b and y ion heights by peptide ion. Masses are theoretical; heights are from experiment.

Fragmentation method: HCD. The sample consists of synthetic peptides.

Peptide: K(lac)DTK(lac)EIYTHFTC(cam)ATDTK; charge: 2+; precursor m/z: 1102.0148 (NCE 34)
147.113[0.40] (y1)
248.160[1.00] (y2)
316.150[0.47] (b2)
363.187[0.28] (y3)
417.198[0.67] (b3)
464.235[0.32] (y4)
535.272[0.26] (y5)
617.314[0.20] (b4)
746.357[0.34] (b5)

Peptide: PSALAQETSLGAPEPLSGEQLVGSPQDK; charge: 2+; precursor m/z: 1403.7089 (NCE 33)
147.113[0.11] (y1)
185.092[0.15] (b2)
256.129[0.69] (b3)
262.140[0.16] (y2)
369.213[0.34] (b4)
440.250[0.37] (b5)
487.251[1.00] (y4)
568.309[0.15] (b6)
574.283[0.27] (y5)
631.305[0.66] (y6)
697.352[0.20] (b7)
730.373[0.31] (y7)
798.399[0.16] (b8)
843.457[0.18] (y8)
971.516[0.14] (y9)
1157.580[0.15] (y11)
1244.612[0.21] (y12)
1454.749[0.31] (y14)
1680.844[0.39] (y16)

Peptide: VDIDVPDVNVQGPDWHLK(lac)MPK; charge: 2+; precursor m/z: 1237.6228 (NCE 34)
147.113[0.58] (y1)
215.103[0.95] (b2)
244.166[0.71] (y2)
328.187[0.30] (b3)
375.206[0.14] (y3)
443.214[1.00] (b4)
575.322[0.15] (y4)
688.406[0.15] (y5)
825.465[0.23] (y6)
967.473[0.13] (b9)
1011.544[0.32] (y7)
1223.624[0.25] (y9)
1280.646[0.49] (y10)
1408.704[0.33] (y11)
1507.773[0.14] (y12)

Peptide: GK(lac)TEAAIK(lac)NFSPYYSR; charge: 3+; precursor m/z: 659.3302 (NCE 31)
175.119[0.27] (y1)
258.145[0.22] (b2)
262.151[0.07] (y2)
343.169[0.17] (y5(2+))
359.193[0.10] (b3)
425.214[0.06] (y3)
472.258[0.01] (b8(2+))
488.235[0.03] (b4)
517.241[0.01] (y8(2+))
559.272[0.06] (b5)
588.278[0.03] (y4)
602.814[1.00] (b10(2+))
617.299[0.02] (y9(2+))
630.309[0.11] (b6)
685.330[0.56] (y5)
694.856[0.04] (b12(2+))
743.393[0.03] (b7)
772.362[0.51] (y6)
809.399[0.03] (y13(2+))
919.431[0.14] (y7)
1033.474[0.22] (y8)
1057.552[0.03] (b9)
1204.621[0.15] (b10)
1233.590[0.07] (y9)
1291.653[0.01] (b11)
1346.674[0.01] (y10)

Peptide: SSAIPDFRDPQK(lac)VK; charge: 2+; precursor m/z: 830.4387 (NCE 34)
147.113[0.22] (y1)
175.071[0.05] (b2)
246.108[0.52] (b3)
246.181[0.07] (y2)
359.193[0.06] (b4)
446.297[0.10] (y3)
545.306[0.21] (y8(2+))
651.346[0.30] (y10(2+))
671.409[0.30] (y5)
743.407[0.03] (y12(2+))
989.469[0.31] (b9)
1089.605[0.32] (y8)
1204.632[0.06] (y9)
1214.580[0.07] (b11)
1301.685[1.00] (y10)
1414.696[0.06] (b12)
1485.806[0.07] (y12)